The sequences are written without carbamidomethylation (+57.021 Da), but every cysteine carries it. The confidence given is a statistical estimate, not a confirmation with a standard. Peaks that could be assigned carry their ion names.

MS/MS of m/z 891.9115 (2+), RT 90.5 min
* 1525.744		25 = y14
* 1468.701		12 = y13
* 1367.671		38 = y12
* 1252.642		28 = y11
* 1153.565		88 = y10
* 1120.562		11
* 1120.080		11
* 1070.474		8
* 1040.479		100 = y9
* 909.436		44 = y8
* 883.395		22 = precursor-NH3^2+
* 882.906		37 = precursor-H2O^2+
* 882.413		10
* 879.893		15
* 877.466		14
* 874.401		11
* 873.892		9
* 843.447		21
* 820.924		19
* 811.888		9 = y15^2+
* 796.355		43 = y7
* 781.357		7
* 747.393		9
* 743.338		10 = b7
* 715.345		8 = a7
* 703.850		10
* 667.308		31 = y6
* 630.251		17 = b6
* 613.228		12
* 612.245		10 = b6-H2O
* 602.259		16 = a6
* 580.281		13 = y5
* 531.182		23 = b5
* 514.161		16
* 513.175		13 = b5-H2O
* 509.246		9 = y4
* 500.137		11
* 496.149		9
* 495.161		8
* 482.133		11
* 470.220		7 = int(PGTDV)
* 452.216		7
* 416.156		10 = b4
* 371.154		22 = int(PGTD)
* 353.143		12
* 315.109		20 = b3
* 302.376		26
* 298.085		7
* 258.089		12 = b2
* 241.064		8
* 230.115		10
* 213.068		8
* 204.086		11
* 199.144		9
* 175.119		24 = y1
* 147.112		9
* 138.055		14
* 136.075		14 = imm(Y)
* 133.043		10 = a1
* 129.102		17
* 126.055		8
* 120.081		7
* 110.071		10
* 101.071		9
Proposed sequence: CPGTDVIMIESANYGR - 99%
Mods: only the fixed ones; Formula: C74H119N21O26S2; Theoretical neutral mass: 1781.8077 Da; Mass error: +0.4 ppm; Intensity explained: 65%; Bond coverage: 13 of 15; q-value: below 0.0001; Observed mass: 1781.808 Da; Order taken from the database: N13-G15

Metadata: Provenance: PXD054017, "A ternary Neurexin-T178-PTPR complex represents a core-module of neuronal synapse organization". Species listed for the study: Mus musculus and Rattus norvegicus. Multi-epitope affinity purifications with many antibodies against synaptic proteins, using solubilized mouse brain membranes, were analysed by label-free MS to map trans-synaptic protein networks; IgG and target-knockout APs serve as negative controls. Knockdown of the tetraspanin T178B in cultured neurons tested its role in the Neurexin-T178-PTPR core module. Sample conditions: material: brain membrane fraction; treatment: none (input membranes); method: Q Exactive HF-X, HCD top25. The proteins underwent trypsin digestion. Method used for fragmentation: HCD.